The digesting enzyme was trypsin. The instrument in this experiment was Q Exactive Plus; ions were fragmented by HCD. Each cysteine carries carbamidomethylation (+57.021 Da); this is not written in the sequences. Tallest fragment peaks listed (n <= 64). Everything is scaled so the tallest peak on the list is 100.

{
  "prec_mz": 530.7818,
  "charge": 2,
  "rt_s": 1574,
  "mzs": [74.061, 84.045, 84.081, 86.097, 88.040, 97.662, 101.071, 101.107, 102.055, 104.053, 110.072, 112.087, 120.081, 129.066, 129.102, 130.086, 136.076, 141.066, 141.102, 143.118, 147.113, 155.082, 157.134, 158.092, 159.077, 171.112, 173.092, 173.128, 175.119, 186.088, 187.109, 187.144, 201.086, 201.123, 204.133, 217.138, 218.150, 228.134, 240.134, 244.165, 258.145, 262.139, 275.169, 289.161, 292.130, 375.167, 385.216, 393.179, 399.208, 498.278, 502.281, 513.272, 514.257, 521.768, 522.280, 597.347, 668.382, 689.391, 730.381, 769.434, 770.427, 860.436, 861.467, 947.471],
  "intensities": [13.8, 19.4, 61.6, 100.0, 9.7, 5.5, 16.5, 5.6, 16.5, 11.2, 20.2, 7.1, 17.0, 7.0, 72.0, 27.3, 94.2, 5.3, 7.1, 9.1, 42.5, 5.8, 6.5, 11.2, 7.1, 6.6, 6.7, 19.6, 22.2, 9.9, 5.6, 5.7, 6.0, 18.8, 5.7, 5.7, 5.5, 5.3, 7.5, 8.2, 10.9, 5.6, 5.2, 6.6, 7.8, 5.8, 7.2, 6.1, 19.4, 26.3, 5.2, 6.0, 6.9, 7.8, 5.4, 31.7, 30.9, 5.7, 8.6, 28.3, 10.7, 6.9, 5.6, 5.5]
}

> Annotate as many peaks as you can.
136.076: Imm-Y
597.347: y5
668.382: y6
769.434: y7
498.278: y4
175.119: y1
110.072: Imm-H
399.208: y3
101.071: a2
74.061: Imm-T
158.092: y1-NH3
521.768: parent-H2O^2
292.130: b3
385.216: y7^2
112.087: Imm-R-NH3
129.066: b2
393.179: b4
375.167: b4-H2O

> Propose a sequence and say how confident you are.
AGYTAVVSHR - near certain, 99%

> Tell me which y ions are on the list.
y1, y3, y4, y5, y6 and y7.